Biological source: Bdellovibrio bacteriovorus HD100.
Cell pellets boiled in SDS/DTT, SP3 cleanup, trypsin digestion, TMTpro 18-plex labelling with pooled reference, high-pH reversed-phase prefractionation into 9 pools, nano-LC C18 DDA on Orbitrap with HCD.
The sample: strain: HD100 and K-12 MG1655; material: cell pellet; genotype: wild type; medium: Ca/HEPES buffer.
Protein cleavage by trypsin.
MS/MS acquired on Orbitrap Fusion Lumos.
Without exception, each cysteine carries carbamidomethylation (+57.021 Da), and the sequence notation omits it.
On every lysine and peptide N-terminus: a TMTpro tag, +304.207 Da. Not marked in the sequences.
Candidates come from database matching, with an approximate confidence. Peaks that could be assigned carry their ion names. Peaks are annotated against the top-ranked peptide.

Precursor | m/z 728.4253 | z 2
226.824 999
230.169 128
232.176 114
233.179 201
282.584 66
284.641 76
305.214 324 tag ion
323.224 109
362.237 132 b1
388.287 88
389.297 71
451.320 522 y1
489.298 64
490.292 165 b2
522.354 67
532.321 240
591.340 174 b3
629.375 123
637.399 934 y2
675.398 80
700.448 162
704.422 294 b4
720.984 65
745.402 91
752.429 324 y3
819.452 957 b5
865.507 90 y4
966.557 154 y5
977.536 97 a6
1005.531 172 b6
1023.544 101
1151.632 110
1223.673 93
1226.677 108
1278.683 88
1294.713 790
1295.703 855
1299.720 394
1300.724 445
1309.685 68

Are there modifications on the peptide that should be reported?
None to report.

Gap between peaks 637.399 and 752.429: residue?
The separation is 115.030, consistent with aspartate (D) at residue mass 115.027.

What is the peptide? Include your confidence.
1) GQTLDWK (prob. 99%)

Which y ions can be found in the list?
y1, y2, y3, y4 and y5.

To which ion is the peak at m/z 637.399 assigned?
m/z 637.399 is identified as y2, representing the last 2 residues (WK), charge 1+.

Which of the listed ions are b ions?
b1, b2, b3, b4, b5 and b6.